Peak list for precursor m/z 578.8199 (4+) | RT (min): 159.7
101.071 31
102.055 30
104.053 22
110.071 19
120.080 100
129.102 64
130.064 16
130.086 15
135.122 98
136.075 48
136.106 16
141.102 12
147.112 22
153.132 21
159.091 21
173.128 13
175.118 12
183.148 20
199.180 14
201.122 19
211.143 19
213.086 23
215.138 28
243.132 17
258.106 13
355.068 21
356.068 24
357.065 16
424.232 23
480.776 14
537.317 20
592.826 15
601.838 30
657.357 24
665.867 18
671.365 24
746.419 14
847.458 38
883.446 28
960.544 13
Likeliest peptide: NSLKDLPDVQELITQVRSEK [90%]
Mods: none
Monoisotopic mass: 2311.2383 Da
Protein match: Signal recognition particle subunit SRP68 (SRP68, Q9UHB9)
Position in protein: 505-524
Taxon: Homo sapiens
Neutral mass: 2311.250 Da
Order not shown by the fragments: N1-L6, P7-D8, Q15-E19
Fragment ions:
101.071 31 imm. Q
102.055 30 imm. E
104.053 22 n/a
110.071 19 n/a
120.080 100 n/a
129.102 64 y1-H2O
130.064 16 n/a
130.086 15 y1-NH3
135.122 98 n/a
136.075 48 n/a
136.106 16 n/a
141.102 12 n/a
147.112 22 y1
153.132 21 n/a
159.091 21 n/a
173.128 13 n/a
175.118 12 n/a
183.148 20 n/a
199.180 14 n/a
201.122 19 n/a
211.143 19 n/a
213.086 23 n/a
215.138 28 n/a
243.132 17 n/a
258.106 13 n/a
355.068 21 n/a
356.068 24 n/a
357.065 16 n/a
424.232 23 y7^2
480.776 14 y8^2
537.317 20 y9^2
592.826 15 y10-H2O^2
601.838 30 y10^2
657.357 24 y11-NH3^2
665.867 18 y11^2
671.365 24 b6
746.419 14 y6
847.458 38 y7
883.446 28 b8
960.544 13 y8

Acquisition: Species: Homo sapiens. Q-Exactive Plus LC-MS/MS proteomics of cell lysate; S1-S4 are fractions or sample sets, with 'Neg' and 'Pos' probably denoting set labels. The peptides come from proteins digested with trypsin. Fragmentation was carried out by HCD.